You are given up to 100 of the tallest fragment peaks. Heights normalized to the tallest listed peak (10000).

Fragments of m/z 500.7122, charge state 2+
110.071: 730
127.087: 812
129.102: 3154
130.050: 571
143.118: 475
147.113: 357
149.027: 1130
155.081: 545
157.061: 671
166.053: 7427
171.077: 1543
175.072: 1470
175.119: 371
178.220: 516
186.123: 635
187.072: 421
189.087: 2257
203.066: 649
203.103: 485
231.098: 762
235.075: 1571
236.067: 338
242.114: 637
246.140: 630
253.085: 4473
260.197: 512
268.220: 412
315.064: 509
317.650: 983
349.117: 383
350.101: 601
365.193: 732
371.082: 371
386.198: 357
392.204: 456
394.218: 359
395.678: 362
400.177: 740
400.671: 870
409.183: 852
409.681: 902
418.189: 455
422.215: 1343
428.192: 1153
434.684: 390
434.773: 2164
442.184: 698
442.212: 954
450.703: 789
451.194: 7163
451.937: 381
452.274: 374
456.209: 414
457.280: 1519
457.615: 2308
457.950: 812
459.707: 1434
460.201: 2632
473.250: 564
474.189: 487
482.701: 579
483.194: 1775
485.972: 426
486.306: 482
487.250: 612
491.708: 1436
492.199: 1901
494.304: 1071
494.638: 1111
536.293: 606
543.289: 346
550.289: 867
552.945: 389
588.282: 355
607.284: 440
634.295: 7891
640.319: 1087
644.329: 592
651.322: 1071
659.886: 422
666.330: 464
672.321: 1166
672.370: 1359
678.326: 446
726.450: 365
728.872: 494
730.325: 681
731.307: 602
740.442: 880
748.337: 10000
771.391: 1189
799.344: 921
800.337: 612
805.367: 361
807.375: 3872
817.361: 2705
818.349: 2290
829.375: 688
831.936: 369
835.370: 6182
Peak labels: 166.05 y1; 253.09 y2; 365.19 b3; 422.22 b4; 634.30 b6; 317.65 b6 2+; 748.34 b7; 835.37 b8; 418.19 b8 2+; 189.09 y2-CH4SO; 235.08 y2-H2O; 349.12 y3-H2O; 350.10 y3-NH3; 730.33 b7-H2O; 731.31 b7-NH3; 817.36 b8-H2O; 818.35 b8-NH3; 409.18 b8-H2O 2+; 394.22 a4; 807.38 a8; 491.71 parent-H2O 2+; 492.20 parent-NH3 2+; 127.09 int(GP-CO); 155.08 int(GP)
First choice: (pyro)-QPRGPDNSM(ox)
Confidence: 99%
PTMs: cyclisation to pyroglutamate on the N-terminus and oxidation on M9 | Molecular formula: C39H61N13O16S | Theoretical neutral mass: 999.4080 Da | Matched intensity: 47% | Backbone bonds with an ion: 5 of 8 | Organism: Homo sapiens | Precursor neutral mass: 999.410 Da

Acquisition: Source organism: Homo sapiens. Sample details: extract: HLA-I bound peptides (immunoprecipitation). Enzyme: none (no digestion step). The fragmentation method was HCD, and the measurements were made on Orbitrap Fusion Lumos.